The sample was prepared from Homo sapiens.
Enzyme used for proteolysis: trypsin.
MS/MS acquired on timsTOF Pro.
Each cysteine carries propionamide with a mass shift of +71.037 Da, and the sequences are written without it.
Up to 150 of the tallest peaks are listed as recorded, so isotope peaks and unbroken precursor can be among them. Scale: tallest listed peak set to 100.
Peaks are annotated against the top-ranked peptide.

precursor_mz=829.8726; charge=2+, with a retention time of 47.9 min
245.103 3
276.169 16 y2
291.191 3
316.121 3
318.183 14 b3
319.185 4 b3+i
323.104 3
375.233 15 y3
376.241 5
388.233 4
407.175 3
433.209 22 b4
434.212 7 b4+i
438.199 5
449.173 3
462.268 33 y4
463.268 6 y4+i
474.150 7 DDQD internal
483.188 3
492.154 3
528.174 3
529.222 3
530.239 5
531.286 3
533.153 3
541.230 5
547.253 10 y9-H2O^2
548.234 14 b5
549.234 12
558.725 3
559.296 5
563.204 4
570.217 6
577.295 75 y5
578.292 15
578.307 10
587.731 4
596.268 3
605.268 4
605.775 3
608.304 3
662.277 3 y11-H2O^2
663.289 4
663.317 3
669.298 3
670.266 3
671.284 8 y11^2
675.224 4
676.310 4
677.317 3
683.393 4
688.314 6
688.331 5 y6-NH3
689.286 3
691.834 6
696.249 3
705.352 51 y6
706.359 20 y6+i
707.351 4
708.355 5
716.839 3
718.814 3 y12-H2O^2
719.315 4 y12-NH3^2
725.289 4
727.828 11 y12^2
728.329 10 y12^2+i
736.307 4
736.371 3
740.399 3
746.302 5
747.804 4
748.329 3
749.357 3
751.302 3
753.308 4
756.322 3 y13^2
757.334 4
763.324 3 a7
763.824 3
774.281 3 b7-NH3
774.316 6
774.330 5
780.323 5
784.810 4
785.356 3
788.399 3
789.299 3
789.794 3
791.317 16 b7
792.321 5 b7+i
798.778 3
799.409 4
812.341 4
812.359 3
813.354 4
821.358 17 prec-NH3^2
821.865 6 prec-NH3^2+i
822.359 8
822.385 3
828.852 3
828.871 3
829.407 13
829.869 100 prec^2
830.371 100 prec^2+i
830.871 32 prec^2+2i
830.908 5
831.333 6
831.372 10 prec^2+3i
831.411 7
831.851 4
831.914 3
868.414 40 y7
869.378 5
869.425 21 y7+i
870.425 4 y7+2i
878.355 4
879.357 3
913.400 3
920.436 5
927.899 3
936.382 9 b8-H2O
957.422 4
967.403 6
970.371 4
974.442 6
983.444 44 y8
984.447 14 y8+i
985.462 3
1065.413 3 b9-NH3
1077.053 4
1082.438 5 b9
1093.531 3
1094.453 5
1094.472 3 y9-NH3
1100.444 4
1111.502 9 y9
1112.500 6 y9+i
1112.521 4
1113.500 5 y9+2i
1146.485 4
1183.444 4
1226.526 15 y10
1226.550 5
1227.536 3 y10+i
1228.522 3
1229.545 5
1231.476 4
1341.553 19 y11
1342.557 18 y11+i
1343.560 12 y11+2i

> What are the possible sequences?
FGIDDQDYQN[+0.9840]SVTR
Match probability: 99%

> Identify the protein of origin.
Phosphatidylinositol 5-phosphate 4-kinase type-2 beta (PIP4K2B, P78356), residues 110 to 123.